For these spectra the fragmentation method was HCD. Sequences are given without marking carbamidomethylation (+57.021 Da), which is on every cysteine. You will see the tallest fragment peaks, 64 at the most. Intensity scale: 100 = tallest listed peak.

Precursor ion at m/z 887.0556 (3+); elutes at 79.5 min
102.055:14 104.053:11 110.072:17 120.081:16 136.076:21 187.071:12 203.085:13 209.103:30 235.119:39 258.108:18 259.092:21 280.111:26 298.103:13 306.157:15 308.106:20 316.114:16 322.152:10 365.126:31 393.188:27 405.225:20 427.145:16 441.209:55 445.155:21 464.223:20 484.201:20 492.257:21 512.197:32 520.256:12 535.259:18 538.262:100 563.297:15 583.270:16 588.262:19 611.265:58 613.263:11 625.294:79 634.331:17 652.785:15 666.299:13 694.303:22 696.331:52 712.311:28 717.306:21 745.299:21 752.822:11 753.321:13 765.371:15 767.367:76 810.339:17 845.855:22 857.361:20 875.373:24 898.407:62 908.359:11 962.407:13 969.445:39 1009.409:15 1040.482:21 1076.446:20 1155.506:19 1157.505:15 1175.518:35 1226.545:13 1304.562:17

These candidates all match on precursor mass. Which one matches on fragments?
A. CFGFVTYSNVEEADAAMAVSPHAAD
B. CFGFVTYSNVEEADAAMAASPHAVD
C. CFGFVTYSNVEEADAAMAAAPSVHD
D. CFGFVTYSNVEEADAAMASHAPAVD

Option B: CFGFVTYSNVEEADAAMAASPHAVD. Match counts for b and y ions: 17 for A, 20 for B, 18 for C and 17 for D.

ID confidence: 99%
Peak assignments: 441.209 = y4 | 538.262 = y5 | 625.294 = y6 | 696.331 = y7 | 767.367 = y8 | 898.407 = y9 | 969.445 = y10 | 1040.482 = y11 | 1155.506 = y12 | 1226.545 = y13 | 308.106 = b2 | 365.126 = b3 | 512.197 = b4 | 611.265 = b5 | 712.311 = b6 | 875.373 = b7 | 962.407 = b8 | 1076.446 = b9 | 1175.518 = b10 | 1304.562 = b11 | 520.256 = y5-H2O | 694.303 = b6-H2O | 857.361 = b7-H2O | 1157.505 = b10-H2O | 280.111 = a2 | 484.201 = a4 | 583.270 = a5 | 187.071 = int(AD) | 203.085 = int(AM) | 209.103 = int(HA) | 235.119 = int(PH) | 258.108 = int(ADA) | 259.092 = int(EE) | 298.103 = int(EAD-H2O) | 306.157 = int(PHA) | 316.114 = int(EAD) | 322.152 = int(SPH) | 393.188 = int(ASPH) | 405.225 = int(PHAV) | 445.155 = int(EEAD) | 102.055 = imm E | 104.053 = imm M | 110.072 = imm H | 120.081 = imm F | 136.076 = imm Y